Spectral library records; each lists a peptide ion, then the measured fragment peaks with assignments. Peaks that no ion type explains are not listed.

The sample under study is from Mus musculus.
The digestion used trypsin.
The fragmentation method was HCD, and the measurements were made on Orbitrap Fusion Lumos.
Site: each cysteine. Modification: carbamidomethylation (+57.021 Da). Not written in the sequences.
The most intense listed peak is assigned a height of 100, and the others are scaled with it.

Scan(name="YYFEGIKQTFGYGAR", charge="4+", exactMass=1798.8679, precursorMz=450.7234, peak_mz=np.array([120.081,136.076,158.093,175.119,202.119,205.098,212.103,230.113,246.156,303.177,335.671,441.217,466.243,523.262,670.330,771.383]), relInt=np.array([37.3,18.5,4.7,30.2,6.4,4.4,14.4,5.5,4.2,47.2,8.9,100.0,25.2,62.8,66.0,8.0]), label=["immonium F","immonium Y","y1-NH3","y1","internal-QT-CO","internal-FG","internal-QT-H2O","internal-QT","y2","y3","y6^2","y8-H2O^2","y4","y5","y6","y7"])
Certainty: 99%

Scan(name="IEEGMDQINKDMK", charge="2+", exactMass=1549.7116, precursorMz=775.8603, peak_mz=np.array([129.103,147.113,215.139,243.134,278.155,393.178,590.281,635.318,645.801,654.800,710.312,719.319,991.486,1273.574,1308.595,1437.642]), relInt=np.array([23.5,40.9,100.0,86.6,81.1,34.1,33.8,48.1,39.9,80.4,28.1,46.1,62.3,37.7,75.4,30.6]), label=["y1-H2O","y1","a2","b2","y2","y3","y10^2","y5","y11-H2O^2","y11^2","y12-H2O^2","y12^2","y8","b11","y11","y12"])
Certainty: 99%

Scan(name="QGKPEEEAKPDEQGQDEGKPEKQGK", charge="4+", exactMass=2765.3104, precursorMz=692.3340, peak_mz=np.array([129.102,168.077,186.087,186.123,204.133,227.102,296.172,332.193,343.695,460.288,470.191,485.188,490.246,491.766,500.777,556.222,590.616,633.313,650.829,652.299,668.376,669.351,684.322,686.383,687.835,688.080,688.331,779.381,779.887,818.385,836.885,851.388,852.374,875.388,876.410,885.421,939.911,968.411,979.476,980.471]), relInt=np.array([58.8,3.8,4.3,10.8,5.5,5.7,7.4,4.3,3.2,5.6,3.3,5.7,7.9,4.4,7.2,3.3,11.9,3.9,4.2,4.3,4.9,4.5,10.8,32.9,39.4,100.0,87.5,5.1,5.8,28.0,5.2,7.6,9.3,8.1,5.5,48.0,4.0,7.1,4.5,5.5]), label=["y1-H2O","b2-H2O","b2","y2-H2O","y2","internal-PE","b3-H2O","y3","y6^2","y4","internal-PDEQ","internal-PEEE","b9-H2O^2","y9-H2O^2","y9^2","internal-PEEEA","y16^3","y17^3","y12^2","b6-NH3","y6-H2O","y6-NH3","internal-PEEEAK","y6","p-H2O^4","p-NH3^4","p-NH3^4 iso1","y14^2","y14^2 iso1","y22^3","y15^2","b8-H2O","b8-NH3","b16-NH3^2","y16-H2O^2","y16^2","b17-NH3^2","b18-NH3^2","b9-H2O","b9-NH3"])
Certainty: 99%

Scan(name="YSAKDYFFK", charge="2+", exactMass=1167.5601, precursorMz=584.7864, peak_mz=np.array([120.080,129.102,130.086,136.076,147.113,200.139,223.107,233.093,251.103,294.181,304.133,441.250,459.742,503.256,565.257,604.312,701.335,719.341,728.325,847.431,875.397,918.468,1005.505,1022.464]), relInt=np.array([27.4,56.5,22.7,100.0,42.2,9.7,39.1,26.8,30.3,40.1,8.7,12.7,22.6,60.8,14.5,30.6,12.4,29.8,14.3,23.7,22.2,49.1,32.8,10.6]), label=["immonium F","y1-H2O","y1-NH3","immonium Y","y1","internal-AK","a2","b2-H2O","b2","y2","b3-H2O","y3","y7^2","y8^2","b5","y4","y5-H2O","y5","b6","y6","b7","y7","y8","b8"])
Certainty: 99%